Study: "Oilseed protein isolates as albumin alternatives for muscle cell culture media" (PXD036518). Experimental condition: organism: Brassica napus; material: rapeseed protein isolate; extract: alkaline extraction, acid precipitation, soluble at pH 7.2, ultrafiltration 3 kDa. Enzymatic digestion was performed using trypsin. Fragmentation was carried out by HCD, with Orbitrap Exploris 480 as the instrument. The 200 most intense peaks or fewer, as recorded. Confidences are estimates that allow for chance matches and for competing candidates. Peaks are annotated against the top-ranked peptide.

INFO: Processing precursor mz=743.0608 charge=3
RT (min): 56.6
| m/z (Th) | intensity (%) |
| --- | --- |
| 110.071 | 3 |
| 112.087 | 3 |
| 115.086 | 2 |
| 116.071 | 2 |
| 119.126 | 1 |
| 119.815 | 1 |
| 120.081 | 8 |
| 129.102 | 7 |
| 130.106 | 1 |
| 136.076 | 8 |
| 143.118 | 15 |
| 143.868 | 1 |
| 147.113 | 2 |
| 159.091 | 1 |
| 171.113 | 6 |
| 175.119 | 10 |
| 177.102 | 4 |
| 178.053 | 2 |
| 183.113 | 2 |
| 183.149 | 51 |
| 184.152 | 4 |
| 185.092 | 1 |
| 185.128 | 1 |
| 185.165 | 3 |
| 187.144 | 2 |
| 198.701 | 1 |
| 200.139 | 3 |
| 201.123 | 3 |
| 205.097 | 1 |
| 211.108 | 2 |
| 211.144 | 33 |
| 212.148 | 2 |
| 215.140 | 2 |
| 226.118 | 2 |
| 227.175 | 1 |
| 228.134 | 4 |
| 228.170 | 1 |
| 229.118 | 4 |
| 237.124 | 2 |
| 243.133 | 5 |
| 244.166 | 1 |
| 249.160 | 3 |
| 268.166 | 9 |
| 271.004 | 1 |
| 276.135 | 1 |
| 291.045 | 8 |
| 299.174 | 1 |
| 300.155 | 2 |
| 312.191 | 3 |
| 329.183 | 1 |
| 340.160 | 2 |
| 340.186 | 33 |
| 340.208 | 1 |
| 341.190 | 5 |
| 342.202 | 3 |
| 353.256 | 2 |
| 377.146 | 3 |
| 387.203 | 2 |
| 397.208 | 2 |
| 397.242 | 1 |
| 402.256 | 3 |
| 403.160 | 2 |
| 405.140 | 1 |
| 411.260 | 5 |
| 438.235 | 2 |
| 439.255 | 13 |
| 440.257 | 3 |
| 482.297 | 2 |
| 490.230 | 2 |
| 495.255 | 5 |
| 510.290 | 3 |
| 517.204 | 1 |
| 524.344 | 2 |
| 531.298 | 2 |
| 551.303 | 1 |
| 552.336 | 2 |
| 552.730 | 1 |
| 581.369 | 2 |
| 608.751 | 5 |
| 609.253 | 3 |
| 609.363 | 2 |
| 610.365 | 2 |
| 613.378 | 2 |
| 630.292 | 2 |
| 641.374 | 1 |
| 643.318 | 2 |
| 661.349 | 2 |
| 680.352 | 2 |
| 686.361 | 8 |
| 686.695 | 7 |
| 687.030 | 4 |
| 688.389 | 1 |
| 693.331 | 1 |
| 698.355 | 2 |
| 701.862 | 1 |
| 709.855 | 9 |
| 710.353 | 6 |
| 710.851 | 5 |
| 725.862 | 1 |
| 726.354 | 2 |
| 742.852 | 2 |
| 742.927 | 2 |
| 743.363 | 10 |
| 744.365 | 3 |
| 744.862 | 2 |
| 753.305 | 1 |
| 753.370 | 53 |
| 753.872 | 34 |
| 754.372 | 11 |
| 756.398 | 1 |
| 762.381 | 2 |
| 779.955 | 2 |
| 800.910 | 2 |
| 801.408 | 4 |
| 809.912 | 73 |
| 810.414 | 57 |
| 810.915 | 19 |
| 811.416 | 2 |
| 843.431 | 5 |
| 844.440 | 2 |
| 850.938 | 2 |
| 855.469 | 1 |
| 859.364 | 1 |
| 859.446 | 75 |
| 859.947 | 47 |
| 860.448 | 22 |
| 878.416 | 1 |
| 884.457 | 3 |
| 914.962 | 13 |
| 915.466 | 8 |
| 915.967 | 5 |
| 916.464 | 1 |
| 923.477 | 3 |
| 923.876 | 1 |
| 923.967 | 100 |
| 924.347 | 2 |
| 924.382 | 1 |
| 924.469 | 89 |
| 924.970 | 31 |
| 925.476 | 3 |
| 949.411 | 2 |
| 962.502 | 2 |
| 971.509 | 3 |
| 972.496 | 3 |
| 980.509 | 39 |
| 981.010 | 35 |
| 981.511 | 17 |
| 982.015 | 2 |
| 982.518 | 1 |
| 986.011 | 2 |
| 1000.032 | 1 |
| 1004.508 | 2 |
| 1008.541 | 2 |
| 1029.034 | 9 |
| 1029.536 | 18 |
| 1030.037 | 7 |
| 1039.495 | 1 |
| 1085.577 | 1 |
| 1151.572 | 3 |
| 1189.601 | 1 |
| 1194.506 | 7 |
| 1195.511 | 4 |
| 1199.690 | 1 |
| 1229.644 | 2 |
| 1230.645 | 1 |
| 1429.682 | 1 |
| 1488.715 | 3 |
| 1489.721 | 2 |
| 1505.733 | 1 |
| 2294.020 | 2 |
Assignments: 175.119 y1, 402.256 y3, 531.298 y4, 551.303 y9++, 661.349 y11++, 709.855 y12++, 1505.733 y13, 753.370 y13++, 809.912 y14++, 859.446 y15++, 923.967 y16++, 980.509 y17++, 1029.034 y18++, 686.361 y18+++, 1085.577 y19++, 171.113 b2, 268.166 b3, 510.290 b5, 609.363 b6, 643.318 y5-NH3, 756.398 y6-NH3, 843.431 y7-NH3, 1488.715 y13-NH3, 800.910 y14-H2O++, 850.938 y15-NH3++, 914.962 y16-H2O++, 971.509 y17-H2O++, 143.118 a2, 482.297 a5, 581.369 a6, 183.113 int. IS-H2O, 183.149 int. LP-CO, 201.123 int. IS, 211.108 int. EV-H2O, 211.144 int. LP, 215.140 int. LE-CO, 229.118 int. EV, 243.133 int. LE, 329.183 int. QIS, 340.186 int. PLE, 342.202 int. LEV, 397.208 int. VISN[Ammonia-loss], 405.140 int. SN[Ammonia-loss]GY, 439.255 int. PLEV, 552.336 int. PLEVI, 112.087 imm R-NH3, 136.076 imm Y, 184.152 int. LP-CO isotope, 212.148 int. LP isotope, 341.190 int. PLE isotope, 440.257 int. PLEV isotope, 610.365 b6 isotope, 686.695 y18+++ isotope, 687.030 y18+++ 2nd isotope, 710.353 y12++ isotope, 710.851 y12++ 2nd isotope, 753.872 y13++ isotope, 754.372 y13++ 2nd isotope, 810.414 y14++ isotope, 810.915 y14++ 2nd isotope, 811.416 y14++ 3rd isotope, 844.440 y7-NH3 isotope, 859.947 y15++ isotope, 860.448 y15++ 2nd isotope, 915.466 y16-H2O++ isotope, 915.967 y16-H2O++ 2nd isotope, 916.464 y16-H2O++ 3rd isotope, 924.469 y16++ isotope, 924.970 y16++ 2nd isotope, 925.476 y16++ 3rd isotope, 981.010 y17++ isotope, 981.511 y17++ 2nd isotope, 982.015 y17++ 3rd isotope, 1029.536 y18++ isotope, 1030.037 y18++ 2nd isotope, 1489.721 y13-NH3 isotope
Proposed peptide: GLPLEVISN[Ammonia-loss]GYQISLEEARR - 70%
Measured neutral mass: 2226.161 Da